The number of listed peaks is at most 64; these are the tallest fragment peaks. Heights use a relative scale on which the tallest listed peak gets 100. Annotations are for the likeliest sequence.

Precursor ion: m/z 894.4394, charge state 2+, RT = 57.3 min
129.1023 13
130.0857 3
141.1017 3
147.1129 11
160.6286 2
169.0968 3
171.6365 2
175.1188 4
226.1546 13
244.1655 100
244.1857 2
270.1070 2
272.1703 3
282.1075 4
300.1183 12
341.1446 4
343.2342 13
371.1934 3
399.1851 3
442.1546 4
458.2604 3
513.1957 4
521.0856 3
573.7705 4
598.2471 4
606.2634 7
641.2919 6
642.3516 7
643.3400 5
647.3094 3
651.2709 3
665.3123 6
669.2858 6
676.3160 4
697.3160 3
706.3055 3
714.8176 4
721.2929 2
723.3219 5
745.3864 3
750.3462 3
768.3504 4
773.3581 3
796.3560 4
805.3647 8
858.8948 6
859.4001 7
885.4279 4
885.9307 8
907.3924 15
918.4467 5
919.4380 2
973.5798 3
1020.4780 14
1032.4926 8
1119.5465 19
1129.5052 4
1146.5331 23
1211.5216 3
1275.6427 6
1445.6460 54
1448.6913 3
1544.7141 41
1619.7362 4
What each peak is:
| m/z | ion |
|---|---|
| 147.1129 | y1 |
| 244.1655 | y2 |
| 343.2342 | y3 |
| 458.2604 | y4 |
| 642.3516 | y6 |
| 676.3160 | b5 |
| 805.3647 | b6 |
| 918.4467 | b7 |
| 1032.4926 | b8 |
| 1146.5331 | b9 |
| 573.7705 | b9^2+ |
| 1445.6460 | b12 |
| 723.3219 | b12^2+ |
| 1544.7141 | b13 |
| 129.1023 | y1-H2O |
| 130.0857 | y1-NH3 |
| 226.1546 | y2-H2O |
| 1129.5052 | b9-NH3 |
| 714.8176 | b12-NH3^2+ |
| 885.4279 | precursor-H2O^2+ |
| 885.9307 | precursor-NH3^2+ |
| 282.1075 | internal PSD-H2O |
| 300.1183 | internal PSD |
| 399.1851 | internal PSDV |
First choice: GREFWELNNPSDVPK
Certainty: very high
Formula: C80H118N22O25
Calculated mass: 1786.8638 Da
Precursor mass error: +0.2 ppm
Matched intensity: 66%
Bond coverage: 9 of 14
Organism: Paracoccus denitrificans
Precursor neutral mass: 1786.864 Da
Order not fixed by the main ion series: G1-W5, P10-S11

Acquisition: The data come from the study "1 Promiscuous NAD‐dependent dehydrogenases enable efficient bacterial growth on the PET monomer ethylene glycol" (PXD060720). The sample material stems from Paracoccus denitrificans SD1. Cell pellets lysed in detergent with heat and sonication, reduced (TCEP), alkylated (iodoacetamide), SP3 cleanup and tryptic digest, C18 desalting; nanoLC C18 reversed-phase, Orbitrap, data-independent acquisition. Conditions of this sample: material: cells. Digestion: trypsin. MS2 spectra: HCD, acquired on Orbitrap Exploris 480.